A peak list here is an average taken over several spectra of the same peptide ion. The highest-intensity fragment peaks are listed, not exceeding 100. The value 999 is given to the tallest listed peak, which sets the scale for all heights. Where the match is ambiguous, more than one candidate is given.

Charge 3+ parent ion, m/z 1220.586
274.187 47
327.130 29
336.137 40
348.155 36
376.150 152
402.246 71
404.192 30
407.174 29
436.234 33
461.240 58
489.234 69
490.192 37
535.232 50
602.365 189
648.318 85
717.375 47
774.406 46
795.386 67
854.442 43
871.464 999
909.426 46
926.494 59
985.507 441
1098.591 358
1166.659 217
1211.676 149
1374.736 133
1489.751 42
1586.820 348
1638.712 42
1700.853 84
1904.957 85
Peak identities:
ion	m/z
y2	274.187
y3	402.246
y5	602.365
y7	774.406
y8	871.464
y8^2+	436.234
y9	985.507
y10	1098.591
y11	1211.676
y12	1374.736
y13	1489.751
y14	1586.820
y15	1700.853
y17	1904.957
b3	336.137
b4	407.174
b5	535.232
b6	648.318
b7	795.386
b8	909.426
y8-NH3	854.442
b17-H2O	1638.712
internal NPD	327.130
internal PDY	376.150
internal FGAQ	404.192
internal PDYI	489.234
internal NPDY	490.192
Matches:
  MFGAQLFNGTSADSGATVGFNPDYILNPGDSIQVR (99%)
Mods: none
Elemental formula: C161H243N43O53S
Calculated mass: 3658.7362 Da
Explained intensity: 90%

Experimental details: Sample species: Escherichia coli. The method of fragmentation was HCD.